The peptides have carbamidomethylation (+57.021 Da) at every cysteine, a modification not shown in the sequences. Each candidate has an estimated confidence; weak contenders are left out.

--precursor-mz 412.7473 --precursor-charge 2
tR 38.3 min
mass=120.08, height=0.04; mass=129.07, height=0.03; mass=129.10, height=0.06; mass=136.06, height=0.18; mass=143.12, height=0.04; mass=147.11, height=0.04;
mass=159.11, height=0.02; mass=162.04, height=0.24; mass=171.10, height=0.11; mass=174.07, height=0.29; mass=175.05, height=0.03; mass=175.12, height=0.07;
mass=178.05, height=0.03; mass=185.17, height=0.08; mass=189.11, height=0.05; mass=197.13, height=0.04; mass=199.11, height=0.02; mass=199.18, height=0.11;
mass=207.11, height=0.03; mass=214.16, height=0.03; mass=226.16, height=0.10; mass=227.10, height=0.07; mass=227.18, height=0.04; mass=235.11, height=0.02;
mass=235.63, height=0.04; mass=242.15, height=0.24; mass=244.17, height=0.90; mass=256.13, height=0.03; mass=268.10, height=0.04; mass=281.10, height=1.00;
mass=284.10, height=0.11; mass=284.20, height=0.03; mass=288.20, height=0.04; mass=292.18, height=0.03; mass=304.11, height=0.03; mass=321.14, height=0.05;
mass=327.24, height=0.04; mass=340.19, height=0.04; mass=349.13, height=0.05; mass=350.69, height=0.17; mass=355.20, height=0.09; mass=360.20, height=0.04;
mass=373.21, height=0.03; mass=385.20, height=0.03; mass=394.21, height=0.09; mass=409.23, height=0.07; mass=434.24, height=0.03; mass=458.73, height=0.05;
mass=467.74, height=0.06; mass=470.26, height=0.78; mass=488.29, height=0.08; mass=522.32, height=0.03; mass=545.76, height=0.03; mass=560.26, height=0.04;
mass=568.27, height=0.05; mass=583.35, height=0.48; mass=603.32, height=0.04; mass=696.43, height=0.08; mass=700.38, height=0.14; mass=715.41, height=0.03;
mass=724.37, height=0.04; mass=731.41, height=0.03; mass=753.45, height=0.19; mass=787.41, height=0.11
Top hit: AGILPEPK
How sure: confident
Elemental formula: C38H65N9O11
Calculated monoisotopic mass: 823.4804 Da
Error: -0.4 ppm
Intensity explained: 47%
Cleavages seen: 7 of 7
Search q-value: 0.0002
Species: Dehalococcoides mccartyi
Observed mass: 823.480 Da
Residues the ladder does not order: none
Explained peaks: {"129.07": "b2+", "129.10": "y1-H2O+", "147.11": "y1+", "199.11": "int. PE-CO", "199.18": "int. IL-CO", "214.16": "a3+", "226.16": "y2-H2O+", "227.10": "int. PE", "227.18": "int. IL", "235.63": "y4++", "242.15": "b3+", "244.17": "y2+", "284.20": "int. GIL", "292.18": "y5++", "340.19": "int. LPE", "355.20": "y3-H2O+", "373.21": "y3+", "470.26": "y4+", "583.35": "y5+", "696.43": "y6+", "753.45": "y7+"}

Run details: Species: Dehalococcoides mccartyi CBDB1. Recorded for this sample: strain: CBDB1; material: cells; medium: carbonate-buffered synthetic medium with acetate, hydrogen and 1,2,3-trichlorobenzene. The digest was prepared with trypsin.